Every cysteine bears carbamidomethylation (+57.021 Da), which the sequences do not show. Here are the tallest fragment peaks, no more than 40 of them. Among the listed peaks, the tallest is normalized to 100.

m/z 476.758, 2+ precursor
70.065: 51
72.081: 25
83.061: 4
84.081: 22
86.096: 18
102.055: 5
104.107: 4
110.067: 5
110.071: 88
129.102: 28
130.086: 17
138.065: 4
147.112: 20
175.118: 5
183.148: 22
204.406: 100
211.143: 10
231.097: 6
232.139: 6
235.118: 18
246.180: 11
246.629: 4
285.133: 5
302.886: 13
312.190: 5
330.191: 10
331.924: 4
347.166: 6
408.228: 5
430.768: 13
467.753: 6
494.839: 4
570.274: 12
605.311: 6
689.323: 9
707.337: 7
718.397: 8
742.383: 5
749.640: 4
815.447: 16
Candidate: HPLTQ(deam)EVK
Certainty: probable
Mods: deamidation on Q5
Elemental formula: C42H69N11O14
Calculated monoisotopic mass: 951.5025 Da
Explained intensity: 70%
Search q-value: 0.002
Protein match: Small ribosomal subunit protein bS6m (Mrps6, P58064)
Protein positions: 96-103
Taxon: Mus musculus
Residues whose order the peaks leave open: T4-E6
Ions assigned: 147.112 is y1 | 246.180 is y2 | 605.311 is y5 | 718.397 is y6 | 815.447 is y7 | 408.228 is y7²⁺ | 235.118 is b2 | 707.337 is b6 | 129.102 is y1-H2O | 130.086 is y1-NH3 | 330.191 is b3-H2O | 689.323 is b6-H2O | 467.753 is prec-H2O²⁺ | 183.148 is int. PL-CO | 211.143 is int. PL | 231.097 is int. TQ(deam) | 312.190 is int. PLT | 570.274 is int. PLTQ(deam)E | 70.065 is imm(P) | 72.081 is imm(V) | 84.081 is imm(K-NH3) | 86.096 is imm(L/I) | 102.055 is imm(E) | 110.071 is imm(H)

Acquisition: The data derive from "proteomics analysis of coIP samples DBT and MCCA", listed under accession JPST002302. Sampled organism(s): Mus musculus. The protease used was trypsin. The mass spectrometer used was Q Exactive, with HCD as the fragmentation method.